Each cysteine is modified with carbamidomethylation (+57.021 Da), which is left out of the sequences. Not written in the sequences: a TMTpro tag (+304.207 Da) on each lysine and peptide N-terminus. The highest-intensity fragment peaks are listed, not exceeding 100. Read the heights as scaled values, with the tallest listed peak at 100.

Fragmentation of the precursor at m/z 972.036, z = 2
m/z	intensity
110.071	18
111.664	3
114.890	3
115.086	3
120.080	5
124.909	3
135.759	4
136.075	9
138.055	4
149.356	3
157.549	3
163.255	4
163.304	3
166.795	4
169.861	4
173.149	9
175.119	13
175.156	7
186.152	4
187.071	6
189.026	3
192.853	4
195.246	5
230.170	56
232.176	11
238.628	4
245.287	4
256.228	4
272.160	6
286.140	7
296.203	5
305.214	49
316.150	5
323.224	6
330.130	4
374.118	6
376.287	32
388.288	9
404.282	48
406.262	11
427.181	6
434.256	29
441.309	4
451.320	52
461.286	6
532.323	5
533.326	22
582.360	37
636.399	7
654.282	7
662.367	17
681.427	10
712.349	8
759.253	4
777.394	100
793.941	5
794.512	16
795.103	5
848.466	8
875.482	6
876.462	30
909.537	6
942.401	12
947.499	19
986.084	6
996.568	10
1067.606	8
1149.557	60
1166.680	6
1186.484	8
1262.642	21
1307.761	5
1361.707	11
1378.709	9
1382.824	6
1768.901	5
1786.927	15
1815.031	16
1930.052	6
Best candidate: VEEDVASDLVMK
Conf.: 99%
Bonds covered: 11 of 11 | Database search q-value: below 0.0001 | Protein: UDP-glucose:glycoprotein glucosyltransferase 1 (Uggt1, Q6P5E4) | Protein positions: 938-949 | Organism: Mus musculus
Peak assignments:
y1+: 451.320
y2+: 582.360
y3+: 681.427
y4+: 794.512
y5+: 909.537
y6+: 996.568
y7+: 1067.606
y8+: 1166.680
b1+: 404.282
b2+: 533.326
b3+: 662.367
b4+: 777.394
b5+: 876.462
b6+: 947.499
b8+: 1149.557
b9+: 1262.642
b10+: 1361.707
a1+: 376.287
a5+: 848.466
int. DVA: 286.140
int. SDL: 316.150
int. EED: 374.118
intact tag: 305.214

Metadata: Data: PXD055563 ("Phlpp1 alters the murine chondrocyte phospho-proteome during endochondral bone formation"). Species sampled: Mus musculus. Experimental condition: material: chondrocytes; extract: total protein (unenriched); fraction: 06. Protein cleavage by trypsin. Spectra were acquired on Orbitrap Fusion Lumos.